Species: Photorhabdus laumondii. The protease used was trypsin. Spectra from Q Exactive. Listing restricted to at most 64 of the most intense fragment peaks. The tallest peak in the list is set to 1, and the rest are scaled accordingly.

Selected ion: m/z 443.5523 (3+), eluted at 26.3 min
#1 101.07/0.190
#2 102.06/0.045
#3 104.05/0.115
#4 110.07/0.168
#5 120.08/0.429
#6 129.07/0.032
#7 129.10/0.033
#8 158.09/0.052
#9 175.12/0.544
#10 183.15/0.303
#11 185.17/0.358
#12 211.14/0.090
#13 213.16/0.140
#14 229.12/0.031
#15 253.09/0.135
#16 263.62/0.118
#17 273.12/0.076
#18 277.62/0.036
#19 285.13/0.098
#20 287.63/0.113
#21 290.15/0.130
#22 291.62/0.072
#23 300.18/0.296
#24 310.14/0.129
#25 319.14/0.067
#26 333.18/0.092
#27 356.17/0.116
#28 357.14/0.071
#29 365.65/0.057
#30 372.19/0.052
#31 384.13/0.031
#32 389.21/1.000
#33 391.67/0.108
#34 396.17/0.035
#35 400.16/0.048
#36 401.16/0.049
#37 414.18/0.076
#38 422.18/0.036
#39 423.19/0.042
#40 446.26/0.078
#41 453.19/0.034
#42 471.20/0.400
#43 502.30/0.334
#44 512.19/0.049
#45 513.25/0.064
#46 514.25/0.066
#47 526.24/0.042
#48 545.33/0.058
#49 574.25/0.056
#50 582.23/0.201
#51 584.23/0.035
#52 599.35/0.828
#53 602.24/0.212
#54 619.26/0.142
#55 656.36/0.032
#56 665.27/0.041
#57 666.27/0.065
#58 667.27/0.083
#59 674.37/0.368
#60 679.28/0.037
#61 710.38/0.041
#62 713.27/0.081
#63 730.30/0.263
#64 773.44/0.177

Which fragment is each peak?
- 175.12: y1
- 290.15: y2
- 389.21: y3
- 502.30: y4
- 599.35: y5
- 300.18: y5^2+
- 356.17: b3
- 471.20: b4
- 602.24: b5
- 730.30: b6
- 365.65: b6^2+
- 414.18: b7^2+
- 158.09: y1-17
- 273.12: y2-17
- 372.19: y3-17
- 710.38: y6-17
- 584.23: b5-18
- 713.27: b6-17
- 357.14: b6-17^2+
- 574.25: a5
- 183.15: internal PI-28
- 185.17: internal IV-28
- 211.14: internal PI
- 213.16: internal IV
- 253.09: internal HD
- 285.13: internal FH
- 384.13: internal HDM
- 400.16: internal FHD
- 512.19: internal HDMQ
- 101.07: imm Q
- 104.05: imm M
- 110.07: imm H
- 120.08: imm F

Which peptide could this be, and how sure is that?
AFHDMQPIVDR
Conf.: 99%

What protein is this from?
Small ribosomal subunit protein bS20 (rpsT, Q7N8X4), residues 50 to 60.

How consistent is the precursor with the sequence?
Calculation gives m/z 443.5520, hence an error of +0.6 ppm.

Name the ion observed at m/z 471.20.
The peak at m/z 471.20 comes from b4, that is, the first 4 residues (AFHD), charge 1+.

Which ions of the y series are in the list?
y1, y2, y3, y4 and y5.